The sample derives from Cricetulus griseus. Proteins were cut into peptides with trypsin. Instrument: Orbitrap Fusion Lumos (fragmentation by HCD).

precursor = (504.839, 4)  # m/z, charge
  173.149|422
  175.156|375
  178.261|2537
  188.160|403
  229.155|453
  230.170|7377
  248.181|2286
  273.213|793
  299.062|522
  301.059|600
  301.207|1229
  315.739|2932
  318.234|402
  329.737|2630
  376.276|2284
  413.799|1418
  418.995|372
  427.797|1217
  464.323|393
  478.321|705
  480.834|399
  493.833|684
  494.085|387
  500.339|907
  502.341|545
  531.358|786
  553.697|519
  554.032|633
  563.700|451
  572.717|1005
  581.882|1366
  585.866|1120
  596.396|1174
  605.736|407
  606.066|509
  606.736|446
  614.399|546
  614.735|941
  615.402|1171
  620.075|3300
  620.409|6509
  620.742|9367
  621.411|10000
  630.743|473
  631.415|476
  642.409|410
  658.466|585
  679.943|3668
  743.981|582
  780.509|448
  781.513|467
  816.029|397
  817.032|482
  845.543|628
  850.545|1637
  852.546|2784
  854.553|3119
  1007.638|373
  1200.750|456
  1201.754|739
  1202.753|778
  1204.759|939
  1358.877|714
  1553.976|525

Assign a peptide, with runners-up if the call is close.
(+229.16)-AK(+229.16)PVTTNLK(+229.16)K(+229.16) (0.99)

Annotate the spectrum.
y1 at 376.28, y4(2+) at 480.83, y5(2+) at 531.36, y6(2+) at 581.88, y7(2+) at 631.42, y8 at 1358.88, y8(2+) at 679.94, y9(3+) at 572.72, b1 at 301.21, b2 at 658.47, b2(2+) at 329.74, b4(2+) at 427.80, b5(2+) at 478.32, b7(2+) at 585.87, b8(2+) at 642.41, a1 at 273.21, prec-H2O(4+) at 500.34, intact tag at 230.17

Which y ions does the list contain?
y1, y4, y5, y6, y7, y8 and y9.